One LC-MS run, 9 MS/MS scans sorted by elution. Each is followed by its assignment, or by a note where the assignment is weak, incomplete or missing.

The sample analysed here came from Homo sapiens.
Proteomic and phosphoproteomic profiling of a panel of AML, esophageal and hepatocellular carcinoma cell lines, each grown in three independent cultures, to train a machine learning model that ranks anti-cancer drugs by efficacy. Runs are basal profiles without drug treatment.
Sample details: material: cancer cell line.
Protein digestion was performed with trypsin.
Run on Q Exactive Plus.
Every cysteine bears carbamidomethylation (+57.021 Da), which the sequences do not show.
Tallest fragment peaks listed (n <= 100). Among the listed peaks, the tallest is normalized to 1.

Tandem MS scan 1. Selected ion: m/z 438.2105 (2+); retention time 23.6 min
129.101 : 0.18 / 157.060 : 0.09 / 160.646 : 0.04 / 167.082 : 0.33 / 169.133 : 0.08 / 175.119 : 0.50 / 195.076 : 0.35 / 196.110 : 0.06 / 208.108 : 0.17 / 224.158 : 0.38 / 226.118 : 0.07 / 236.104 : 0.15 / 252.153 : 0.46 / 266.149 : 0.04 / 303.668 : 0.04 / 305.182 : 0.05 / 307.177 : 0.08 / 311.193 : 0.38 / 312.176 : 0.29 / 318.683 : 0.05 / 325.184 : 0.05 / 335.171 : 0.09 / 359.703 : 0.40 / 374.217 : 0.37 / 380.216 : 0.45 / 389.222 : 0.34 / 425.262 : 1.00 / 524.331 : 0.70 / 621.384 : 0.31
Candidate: SS[Phospho]PVLHR [more likely than not]; or S[Phospho]SPVLHR [less likely]
The doubt is over which residue is modified.
From protein: Drebrin (DBN1, Q16643)
Annotated peaks, assuming the first:
425.262,y3
524.331,y4
175.119,y1
311.193,y5++
389.222,precursor-H3PO4++
621.384,y5
312.176,y2
157.060,b2-H3PO4

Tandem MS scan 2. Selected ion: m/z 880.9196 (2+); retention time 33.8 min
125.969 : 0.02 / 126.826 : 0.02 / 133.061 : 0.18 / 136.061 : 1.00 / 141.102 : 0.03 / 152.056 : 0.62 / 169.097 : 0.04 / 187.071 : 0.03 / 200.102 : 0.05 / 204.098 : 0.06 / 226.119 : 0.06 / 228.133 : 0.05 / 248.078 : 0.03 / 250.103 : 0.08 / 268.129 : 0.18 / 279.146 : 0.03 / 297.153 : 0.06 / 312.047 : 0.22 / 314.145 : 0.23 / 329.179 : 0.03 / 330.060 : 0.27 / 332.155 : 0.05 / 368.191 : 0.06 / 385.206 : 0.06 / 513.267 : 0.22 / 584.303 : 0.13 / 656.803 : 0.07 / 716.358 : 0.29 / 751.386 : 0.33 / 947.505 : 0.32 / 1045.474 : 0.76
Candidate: APQAGSRT[Phospho]PVPSTVQAN [more likely than not]; or APQAGS[Phospho]RTPVPSTVQAN [less likely]
The doubt is over which residue is modified.
From protein: Cdc42 effector protein 1 (CDC42EP1, Q00587)
Annotated peaks, assuming the first:
1045.474,b10
751.386,b8-H3PO4
947.505,b10-H3PO4
716.358,y7
314.145,y3-H2O
513.267,int. PSTVQ
133.061,y1
584.303,int. PSTVQA
656.803,b13-H2O++
297.153,b3
385.206,int. VPST
368.191,b4
204.098,y2
226.119,int. PQ
200.102,int. QA
332.155,y3
228.133,int. VQ
169.097,b2
279.146,b3-H2O
141.102,a2
329.179,int. TVQ
187.071,y2-NH3

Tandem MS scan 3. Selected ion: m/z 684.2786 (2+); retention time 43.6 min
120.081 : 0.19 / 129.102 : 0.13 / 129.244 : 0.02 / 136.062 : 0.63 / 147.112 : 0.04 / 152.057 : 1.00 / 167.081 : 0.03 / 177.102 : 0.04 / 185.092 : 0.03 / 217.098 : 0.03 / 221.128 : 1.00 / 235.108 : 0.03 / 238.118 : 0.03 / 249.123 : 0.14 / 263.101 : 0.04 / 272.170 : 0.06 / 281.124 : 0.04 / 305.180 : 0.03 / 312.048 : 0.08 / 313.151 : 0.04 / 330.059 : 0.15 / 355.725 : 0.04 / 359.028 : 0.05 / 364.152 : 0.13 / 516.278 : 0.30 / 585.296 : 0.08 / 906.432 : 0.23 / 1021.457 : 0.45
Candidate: TFDSSFS[Phospho]PNTGK [more likely than not]; or TFDSS[Phospho]FSPNTGK [less likely]
The doubt is over which residue is modified.
From protein: Non-selective voltage-gated ion channel VDAC1 (VDAC1, P21796)
Annotated peaks, assuming the first:
221.128,a2
1021.457,y10-H3PO4
516.278,y5
906.432,y9-H3PO4
120.081,imm F
249.123,b2
364.152,b3
129.102,y1-H2O
585.296,y6-H3PO4
147.112,y1
263.101,int. FD
313.151,int. PNT
305.180,y3
235.108,int. SF
217.098,int. SF-H2O

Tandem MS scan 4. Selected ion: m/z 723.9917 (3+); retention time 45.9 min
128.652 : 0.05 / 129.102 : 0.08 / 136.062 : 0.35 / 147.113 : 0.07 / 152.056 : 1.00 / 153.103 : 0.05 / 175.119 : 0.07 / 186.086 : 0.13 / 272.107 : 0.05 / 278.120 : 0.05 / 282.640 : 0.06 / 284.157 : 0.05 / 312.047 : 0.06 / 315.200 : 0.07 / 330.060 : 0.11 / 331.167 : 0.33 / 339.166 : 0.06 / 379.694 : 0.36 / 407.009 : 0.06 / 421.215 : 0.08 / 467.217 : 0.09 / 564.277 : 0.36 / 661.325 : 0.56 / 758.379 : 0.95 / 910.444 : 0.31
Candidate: LSMSQGAVANANST[Phospho]PPPYER [about even]; or LSMSQGAVANANS[Phospho]TPPPYER [less likely]; or LSMS[Phospho]QGAVANANSTPPPYER [less likely]; or LS[Phospho]MSQGAVANANSTPPPYER [less likely]
The doubt is over which residue is modified.
From protein: RNA-binding protein 14 (RBM14, Q96PK6)
Annotated peaks, assuming the first:
758.379,y6
661.325,y5
379.694,y6++
564.277,y4
331.167,y5++
186.086,int. QG
467.217,y3
421.215,y7-H3PO4++
175.119,y1
282.640,y4++

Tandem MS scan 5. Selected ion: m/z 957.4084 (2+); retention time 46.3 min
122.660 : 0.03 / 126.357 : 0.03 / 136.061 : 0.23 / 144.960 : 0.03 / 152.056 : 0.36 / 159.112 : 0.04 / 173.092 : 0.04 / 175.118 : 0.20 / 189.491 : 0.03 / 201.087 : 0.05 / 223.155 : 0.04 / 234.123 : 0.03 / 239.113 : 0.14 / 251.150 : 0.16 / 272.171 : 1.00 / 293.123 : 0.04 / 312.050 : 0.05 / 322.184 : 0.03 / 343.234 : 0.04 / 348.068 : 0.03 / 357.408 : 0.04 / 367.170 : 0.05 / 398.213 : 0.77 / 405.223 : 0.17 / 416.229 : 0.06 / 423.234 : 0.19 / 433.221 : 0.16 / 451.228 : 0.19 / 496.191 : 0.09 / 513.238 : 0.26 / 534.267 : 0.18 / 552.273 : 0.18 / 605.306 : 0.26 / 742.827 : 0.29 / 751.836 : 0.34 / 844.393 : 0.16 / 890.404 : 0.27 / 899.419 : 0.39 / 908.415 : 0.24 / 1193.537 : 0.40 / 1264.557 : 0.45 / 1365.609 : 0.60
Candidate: EALHTAGYEMSLN[Deamidated]GS[Phospho]PR [more likely than not]
Annotated peaks:
272.171,y2
398.213,y4-H3PO4
1365.609,y13-H3PO4
1264.557,y12-H3PO4
751.836,y14-H3PO4++
513.238,y5-H3PO4
605.306,b6-H2O
908.415,precursor-H3PO4++
175.118,y1
423.234,a4
451.228,b4
534.267,b5-H2O
552.273,b5
251.150,int. LH
844.393,y8-H3PO4
433.221,b4-H2O
239.113,int. HT
496.191,y4
367.170,int. HTAG
201.087,b2
223.155,int. LH-CO
173.092,a2
322.184,int. ALH

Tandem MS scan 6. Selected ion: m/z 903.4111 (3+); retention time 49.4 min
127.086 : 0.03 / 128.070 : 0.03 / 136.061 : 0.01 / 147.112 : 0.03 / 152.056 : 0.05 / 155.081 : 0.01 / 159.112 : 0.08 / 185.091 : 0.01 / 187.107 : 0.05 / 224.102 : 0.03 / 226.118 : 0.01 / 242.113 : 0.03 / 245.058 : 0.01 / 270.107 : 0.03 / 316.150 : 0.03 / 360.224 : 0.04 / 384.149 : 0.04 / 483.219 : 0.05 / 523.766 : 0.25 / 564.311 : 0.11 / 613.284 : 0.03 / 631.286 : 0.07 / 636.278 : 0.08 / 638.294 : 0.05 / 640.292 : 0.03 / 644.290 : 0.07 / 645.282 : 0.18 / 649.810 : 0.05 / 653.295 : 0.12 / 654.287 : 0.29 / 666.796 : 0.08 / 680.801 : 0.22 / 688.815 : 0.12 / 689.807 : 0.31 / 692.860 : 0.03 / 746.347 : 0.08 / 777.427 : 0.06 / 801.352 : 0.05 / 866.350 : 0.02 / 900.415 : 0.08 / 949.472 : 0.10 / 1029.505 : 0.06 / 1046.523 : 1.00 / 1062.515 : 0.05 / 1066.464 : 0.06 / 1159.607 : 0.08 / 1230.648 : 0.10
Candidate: unknown

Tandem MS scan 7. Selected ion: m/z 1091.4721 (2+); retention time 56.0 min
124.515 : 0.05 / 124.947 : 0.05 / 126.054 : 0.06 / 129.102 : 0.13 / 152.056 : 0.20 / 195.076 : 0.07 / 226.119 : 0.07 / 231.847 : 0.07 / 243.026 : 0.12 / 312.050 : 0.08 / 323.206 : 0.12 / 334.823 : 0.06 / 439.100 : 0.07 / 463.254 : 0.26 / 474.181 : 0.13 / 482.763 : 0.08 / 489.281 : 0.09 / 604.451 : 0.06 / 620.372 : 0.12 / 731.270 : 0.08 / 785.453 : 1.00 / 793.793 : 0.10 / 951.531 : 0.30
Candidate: DKDDQEWESPS[Phospho]PPKPTVF [more likely than not]; or DKDDQEWES[Phospho]PSPPKPTVF [less likely]
The doubt is over which residue is modified.
From protein: Death-associated protein 1 (DAP, P51397)
Annotated peaks, assuming the first:
785.453,y7
951.531,y9-H3PO4
463.254,y4
474.181,b4
620.372,int. PPKPTV
323.206,int. PPK
731.270,b6
226.119,b2-H2O

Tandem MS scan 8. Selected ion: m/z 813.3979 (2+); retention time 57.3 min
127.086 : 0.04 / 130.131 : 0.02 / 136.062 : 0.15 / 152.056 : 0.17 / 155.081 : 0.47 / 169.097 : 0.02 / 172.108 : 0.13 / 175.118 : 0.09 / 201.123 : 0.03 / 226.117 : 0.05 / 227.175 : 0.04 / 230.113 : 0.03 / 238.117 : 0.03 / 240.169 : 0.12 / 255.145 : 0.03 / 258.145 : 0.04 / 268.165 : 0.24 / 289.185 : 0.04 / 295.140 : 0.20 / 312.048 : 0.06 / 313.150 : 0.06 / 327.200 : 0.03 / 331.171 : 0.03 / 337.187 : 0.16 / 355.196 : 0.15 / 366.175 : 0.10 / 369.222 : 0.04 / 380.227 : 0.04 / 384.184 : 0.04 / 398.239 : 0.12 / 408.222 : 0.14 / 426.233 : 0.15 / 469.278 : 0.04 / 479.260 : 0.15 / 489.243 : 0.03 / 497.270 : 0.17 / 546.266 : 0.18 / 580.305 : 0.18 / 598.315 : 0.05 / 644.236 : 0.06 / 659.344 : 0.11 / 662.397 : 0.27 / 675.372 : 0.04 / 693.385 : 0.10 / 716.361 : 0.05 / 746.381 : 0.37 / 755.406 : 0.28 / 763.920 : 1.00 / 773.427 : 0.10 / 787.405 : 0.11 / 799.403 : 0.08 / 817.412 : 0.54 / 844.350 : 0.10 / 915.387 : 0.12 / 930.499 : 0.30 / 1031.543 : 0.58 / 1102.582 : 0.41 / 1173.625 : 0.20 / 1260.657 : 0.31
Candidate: PGLSAATLASLGGTS[Phospho]SR [about even]; or PGLSAATLASLGGTSS[Phospho]R [about even]; or PGLSAATLASLGGT[Phospho]SSR [less likely]
The doubt is over which residue is modified.
From protein: Leucine-rich repeat flightless-interacting protein 1 (LRRFIP1, Q32MZ4)
Annotated peaks, assuming the first:
1031.543,y11-H3PO4
817.412,y9-H3PO4
155.081,b2
1102.582,y12-H3PO4
746.381,y8-H3PO4
1260.657,y14-H3PO4
930.499,y10-H3PO4
268.165,b3
1173.625,y13-H3PO4
580.305,b7-H2O
546.266,y6-H3PO4
497.270,b6
337.187,b4-H2O
426.233,b5
479.260,b6-H2O
355.196,b4
408.222,b5-H2O
240.169,a3
915.387,y9
398.239,a5
659.344,y7-H3PO4
693.385,b8-H2O
844.350,y8
175.118,y1
644.236,y6
598.315,b7
469.278,a6
127.086,a2
258.145,int. GLS
489.243,y5-H3PO4
230.113,int. SAA
327.200,a4
201.123,int. LS
331.171,y3-H3PO4

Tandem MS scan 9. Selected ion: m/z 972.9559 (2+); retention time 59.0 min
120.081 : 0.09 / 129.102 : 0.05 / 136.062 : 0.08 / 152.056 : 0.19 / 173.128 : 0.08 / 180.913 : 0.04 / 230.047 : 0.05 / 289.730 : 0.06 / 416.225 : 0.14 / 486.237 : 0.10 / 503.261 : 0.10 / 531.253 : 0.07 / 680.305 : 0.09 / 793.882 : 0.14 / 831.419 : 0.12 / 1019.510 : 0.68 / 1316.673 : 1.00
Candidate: FSLS[Phospho]NPSLSTTNLSGPSR [about even]; or FS[Phospho]LSNPSLSTTNLSGPSR [about even]
The doubt is over which residue is modified.
From protein: CREB-regulated transcription coactivator 3 (CRTC3, Q6UUV7)
Annotated peaks, assuming the first:
1316.673,y13
1019.510,y10
416.225,y4
831.419,y8
486.237,y5-NH3
503.261,y5
120.081,imm F
531.253,b5-H3PO4